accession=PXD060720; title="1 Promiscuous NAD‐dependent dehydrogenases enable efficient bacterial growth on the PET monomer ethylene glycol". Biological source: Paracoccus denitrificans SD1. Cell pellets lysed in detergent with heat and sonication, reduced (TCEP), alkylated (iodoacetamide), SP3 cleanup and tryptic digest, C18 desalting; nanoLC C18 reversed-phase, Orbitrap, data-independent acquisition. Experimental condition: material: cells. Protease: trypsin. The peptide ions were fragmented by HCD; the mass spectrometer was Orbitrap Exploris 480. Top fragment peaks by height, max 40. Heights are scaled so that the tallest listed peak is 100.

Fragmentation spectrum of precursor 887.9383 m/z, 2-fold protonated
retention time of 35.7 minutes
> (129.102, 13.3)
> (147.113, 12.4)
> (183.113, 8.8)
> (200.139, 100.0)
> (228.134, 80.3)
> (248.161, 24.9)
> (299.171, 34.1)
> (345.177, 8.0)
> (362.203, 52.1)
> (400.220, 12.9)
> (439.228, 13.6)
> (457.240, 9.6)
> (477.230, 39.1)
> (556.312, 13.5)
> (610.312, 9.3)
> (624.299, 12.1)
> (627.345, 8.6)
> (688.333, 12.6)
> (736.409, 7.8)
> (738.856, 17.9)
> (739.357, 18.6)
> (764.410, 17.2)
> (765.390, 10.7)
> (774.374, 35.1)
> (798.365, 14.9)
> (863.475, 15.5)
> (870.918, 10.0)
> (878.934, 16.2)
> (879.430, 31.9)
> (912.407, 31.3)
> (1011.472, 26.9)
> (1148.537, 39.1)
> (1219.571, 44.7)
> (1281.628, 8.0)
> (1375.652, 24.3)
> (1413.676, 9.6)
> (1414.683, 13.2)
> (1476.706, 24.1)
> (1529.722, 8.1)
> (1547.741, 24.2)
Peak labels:
- 147.113: y1 +K
- 248.161: y2 +T
- 362.203: y3 +N
- 477.230: y4 +N(+0.98)
- 624.299: y5 +F
- 798.365: y7 +SS
- 912.407: y8 +N
- 1011.472: y9 +V
- 1148.537: y10 +H
- 1219.571: y11 +A
- 1375.652: y13 +GV
- 688.333: y13++
- 1476.706: y14 +T
- 738.856: y14++
- 1547.741: y15 +A
- 774.374: y15++
- 228.134: b2 +NI
- 299.171: b3 +A
- 400.220: b4 +T
- 457.240: b5 +G
- 556.312: b6 +V
- 627.345: b7 +A
- 764.410: b8 +H
- 863.475: b9 +V
- 1413.676: b14
- 129.102: y1-H2O
- 345.177: y3-NH3
- 1529.722: y15-H2O
- 439.228: b5-H2O
- 610.312: b7-NH3
- 1281.628: b13-NH3
- 200.139: a2
- 736.409: a8
- 878.934: parent-H2O++
- 879.430: parent-NH3++
- 739.357: y14++ 13C
- 1414.683: b14 13C
Peptide candidates:
#1 NIATGVAHVNSSFN(+0.98)NTK (confidence 99%)
Modified residues: deamidation on N14; Calculated monoisotopic mass: 1773.8646 Da; Share of listed intensity explained: 97%; Protein: Small ribosomal subunit protein uS11 (rpsK, A1B051); Location: 15-31; Observed mass: 1773.862 Da